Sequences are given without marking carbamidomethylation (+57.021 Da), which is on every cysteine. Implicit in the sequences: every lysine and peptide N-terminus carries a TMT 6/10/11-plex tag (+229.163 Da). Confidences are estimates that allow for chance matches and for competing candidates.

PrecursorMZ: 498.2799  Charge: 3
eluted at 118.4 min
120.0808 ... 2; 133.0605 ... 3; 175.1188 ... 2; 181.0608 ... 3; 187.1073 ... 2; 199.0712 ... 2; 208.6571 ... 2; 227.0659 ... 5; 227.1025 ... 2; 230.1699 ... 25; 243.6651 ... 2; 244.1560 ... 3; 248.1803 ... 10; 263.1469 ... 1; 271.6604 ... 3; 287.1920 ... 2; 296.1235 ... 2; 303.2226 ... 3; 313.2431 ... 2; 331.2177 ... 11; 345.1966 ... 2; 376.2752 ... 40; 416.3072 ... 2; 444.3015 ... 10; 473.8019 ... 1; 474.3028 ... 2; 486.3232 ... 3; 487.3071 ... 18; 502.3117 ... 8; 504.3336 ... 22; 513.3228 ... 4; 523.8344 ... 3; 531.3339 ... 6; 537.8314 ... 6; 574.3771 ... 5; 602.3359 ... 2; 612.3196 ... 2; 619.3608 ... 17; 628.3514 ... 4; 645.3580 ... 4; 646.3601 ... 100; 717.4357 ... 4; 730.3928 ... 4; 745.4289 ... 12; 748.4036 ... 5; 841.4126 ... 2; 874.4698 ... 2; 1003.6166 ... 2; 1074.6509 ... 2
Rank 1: TLSDVEDQK
Reliability: 0.99
Modifications: only the fixed ones; Chemical formula: C58[13C]8H111N13[15N]2O23; Explained intensity: 78%; Backbone bonds with an ion: 8 of 8; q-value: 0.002; Protein match: E3 ubiquitin-protein ligase UBR4 (UBR4, Q5T4S7); Location: 166-174; Taxon: Homo sapiens; Measured neutral mass: 1491.818 Da; Order not fixed by the main ion series: none
Peak assignments:
120.0808 ... 2 <n/a>; 133.0605 ... 3 <n/a>; 175.1188 ... 2 <n/a>; 181.0608 ... 3 <n/a>; 187.1073 ... 2 <n/a>; 199.0712 ... 2 <n/a>; 208.6571 ... 2 <n/a>; 227.0659 ... 5 <n/a>; 227.1025 ... 2 <n/a>; 230.1699 ... 25 <cleaved tag>; 243.6651 ... 2 <n/a>; 244.1560 ... 3 <y2-NH3++>; 248.1803 ... 10 <n/a>; 263.1469 ... 1 <n/a>; 271.6604 ... 3 <n/a>; 287.1920 ... 2 <n/a>; 296.1235 ... 2 <n/a>; 303.2226 ... 3 <a1>; 313.2431 ... 2 <n/a>; 331.2177 ... 11 <b1>; 345.1966 ... 2 <n/a>; 376.2752 ... 40 <y1>; 416.3072 ... 2 <a2>; 444.3015 ... 10 <b2>; 473.8019 ... 1 <n/a>; 474.3028 ... 2 <n/a>; 486.3232 ... 3 <y2-H2O>; 487.3071 ... 18 <y2-NH3>; 502.3117 ... 8 <n/a>; 504.3336 ... 22 <y2>; 513.3228 ... 4 <b3-H2O>; 523.8344 ... 3 <n/a>; 531.3339 ... 6 <b3>; 537.8314 ... 6 <n/a>; 574.3771 ... 5 <n/a>; 602.3359 ... 2 <y3-NH3>; 612.3196 ... 2 <n/a>; 619.3608 ... 17 <y3>; 628.3514 ... 4 <b4-H2O>; 645.3580 ... 4 <n/a>; 646.3601 ... 100 <b4>; 717.4357 ... 4 <a5>; 730.3928 ... 4 <y4-H2O>; 745.4289 ... 12 <b5>; 748.4036 ... 5 <y4>; 841.4126 ... 2 <n/a>; 874.4698 ... 2 <b6>; 1003.6166 ... 2 <n/a>; 1074.6509 ... 2 <n/a>

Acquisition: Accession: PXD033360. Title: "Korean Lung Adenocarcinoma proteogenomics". Sample: Homo sapiens. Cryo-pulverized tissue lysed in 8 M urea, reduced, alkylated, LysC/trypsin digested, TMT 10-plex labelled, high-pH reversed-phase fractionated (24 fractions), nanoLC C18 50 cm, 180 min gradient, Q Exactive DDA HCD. Experimental condition: material: lung tissue; clinical group: never-smoker lung adenocarcinoma without EGFR or ALK alteration; extract: tryptic peptides, high-pH reversed-phase fraction, global proteome; fraction: 24. Protease for the digest: trypsin. Data were collected with HCD fragmentation on Q Exactive.